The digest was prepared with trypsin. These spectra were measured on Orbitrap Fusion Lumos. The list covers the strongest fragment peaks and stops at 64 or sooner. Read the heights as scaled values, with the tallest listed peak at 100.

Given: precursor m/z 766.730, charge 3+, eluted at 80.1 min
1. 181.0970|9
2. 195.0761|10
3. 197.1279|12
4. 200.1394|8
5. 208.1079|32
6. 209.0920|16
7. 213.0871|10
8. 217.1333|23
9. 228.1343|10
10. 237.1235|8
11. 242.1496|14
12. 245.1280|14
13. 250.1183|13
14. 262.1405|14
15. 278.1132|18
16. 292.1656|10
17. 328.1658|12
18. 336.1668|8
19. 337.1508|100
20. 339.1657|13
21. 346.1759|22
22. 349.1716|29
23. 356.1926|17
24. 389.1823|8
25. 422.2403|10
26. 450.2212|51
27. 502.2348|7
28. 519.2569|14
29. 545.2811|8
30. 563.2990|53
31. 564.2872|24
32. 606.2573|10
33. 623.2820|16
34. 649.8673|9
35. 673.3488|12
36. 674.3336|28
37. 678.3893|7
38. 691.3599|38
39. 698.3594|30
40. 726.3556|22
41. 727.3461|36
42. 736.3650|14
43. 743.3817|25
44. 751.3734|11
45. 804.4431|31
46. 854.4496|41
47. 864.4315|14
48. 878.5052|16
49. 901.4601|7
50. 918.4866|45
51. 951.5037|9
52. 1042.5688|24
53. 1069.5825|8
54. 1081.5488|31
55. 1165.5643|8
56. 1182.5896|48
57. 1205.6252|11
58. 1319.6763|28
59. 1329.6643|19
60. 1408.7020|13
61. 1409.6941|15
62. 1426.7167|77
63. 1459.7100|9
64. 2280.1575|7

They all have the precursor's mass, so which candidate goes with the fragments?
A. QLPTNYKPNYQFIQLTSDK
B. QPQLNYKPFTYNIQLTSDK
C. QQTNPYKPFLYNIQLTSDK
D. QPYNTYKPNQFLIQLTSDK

Selected: B, QPQLNYKPFTYNIQLTSDK. Matched b and y fragment ions: 9 for A, 11 for B, 8 for C and 7 for D.

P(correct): 99%
Peak identities: internal LN-CO at 200.1394; b2-H2O at 208.1079; b2-NH3 at 209.0920; internal PF-CO at 217.1333; internal LN at 228.1343; internal QL at 242.1496; internal PF at 245.1280; internal NY-CO at 250.1183; y2 at 262.1405; internal NY at 278.1132; internal YK at 292.1656; internal PFT-H2O at 328.1658; b3-H2O at 336.1668; b3-NH3 at 337.1508; internal PFT at 346.1759; y3 at 349.1716; internal QLN at 356.1926; y4 at 450.2212; internal QLNY at 519.2569; y5 at 563.2990; internal PFTYN at 623.2820; y6-H2O at 673.3488; y6-NH3 at 674.3336; y6 at 691.3599; b6-H2O at 726.3556; internal PFTYNI at 736.3650; y7 at 804.4431; b7-H2O at 854.4496; y8-NH3 at 901.4601; y8 at 918.4866; b8-H2O at 951.5037; y9 at 1081.5488; y10-NH3 at 1165.5643; y10 at 1182.5896; y11 at 1329.6643; y12-H2O at 1408.7020; y12-NH3 at 1409.6941; y12 at 1426.7167